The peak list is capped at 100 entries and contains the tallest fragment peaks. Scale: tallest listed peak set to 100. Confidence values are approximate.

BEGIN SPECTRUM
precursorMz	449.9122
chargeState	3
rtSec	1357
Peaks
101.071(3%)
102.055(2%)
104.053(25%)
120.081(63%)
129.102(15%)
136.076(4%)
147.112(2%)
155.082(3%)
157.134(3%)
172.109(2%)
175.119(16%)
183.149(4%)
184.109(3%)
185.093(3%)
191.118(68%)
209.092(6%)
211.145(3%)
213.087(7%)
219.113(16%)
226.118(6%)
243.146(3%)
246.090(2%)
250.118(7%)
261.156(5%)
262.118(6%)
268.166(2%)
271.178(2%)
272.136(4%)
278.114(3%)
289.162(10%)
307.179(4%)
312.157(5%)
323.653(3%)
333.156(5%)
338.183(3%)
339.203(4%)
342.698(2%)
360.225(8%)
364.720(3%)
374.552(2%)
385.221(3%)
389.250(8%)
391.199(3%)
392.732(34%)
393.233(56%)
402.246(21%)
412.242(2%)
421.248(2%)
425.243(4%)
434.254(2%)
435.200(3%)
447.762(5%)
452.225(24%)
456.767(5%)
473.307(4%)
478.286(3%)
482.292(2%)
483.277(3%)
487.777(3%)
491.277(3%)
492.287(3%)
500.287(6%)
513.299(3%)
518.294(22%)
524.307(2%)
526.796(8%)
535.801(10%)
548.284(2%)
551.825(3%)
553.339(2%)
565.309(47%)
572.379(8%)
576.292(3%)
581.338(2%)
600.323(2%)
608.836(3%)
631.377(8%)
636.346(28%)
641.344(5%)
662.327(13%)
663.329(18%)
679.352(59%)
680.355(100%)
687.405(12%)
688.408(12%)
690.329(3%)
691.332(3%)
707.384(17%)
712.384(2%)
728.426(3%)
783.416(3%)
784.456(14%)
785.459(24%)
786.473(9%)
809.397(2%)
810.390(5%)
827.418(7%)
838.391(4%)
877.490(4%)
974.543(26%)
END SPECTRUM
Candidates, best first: {"MNKPGLAALNYR": 0.99}
PTMs: none
Theoretical neutral mass: 1346.7129 Da
Mass error: +1.4 ppm
Bonds covered: 9 of 11
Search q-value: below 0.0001
Species: Akkermansia muciniphila
Neutral mass: 1346.715 Da
Order taken from the database: M1-N2, G5-L6
Assignments:
104.05  immonium M
136.08  immonium Y
175.12  y1
246.09  b2
268.17  internal PGL
338.18  y2
339.20  internal PGLA
391.20  internal LNY
435.20  y3-17
452.23  y3
487.78  y9^2+
548.28  y4-17
551.83  y10^2+
565.31  y4
636.35  y5
641.34  b6
707.38  y6
712.38  b7
783.42  b8
877.49  y8
974.54  y9
Looks chimeric with: IPDVIVGGK (2+), giving y1 147.11, b2 211.15, y3 261.16, y4 360.23, y5 473.31, y6 572.38, y7 687.41, y8 784.46

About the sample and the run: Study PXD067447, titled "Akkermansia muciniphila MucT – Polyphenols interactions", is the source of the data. Sample from Akkermansia muciniphila ATCC BAA-835. Sample conditions: strain: MucT (ATCC BAA-835); material: cells; medium: basal medium; treatment: vehicle control; time: 21 h. Enzyme: trypsin. Instrument: Orbitrap Exploris 480, HCD.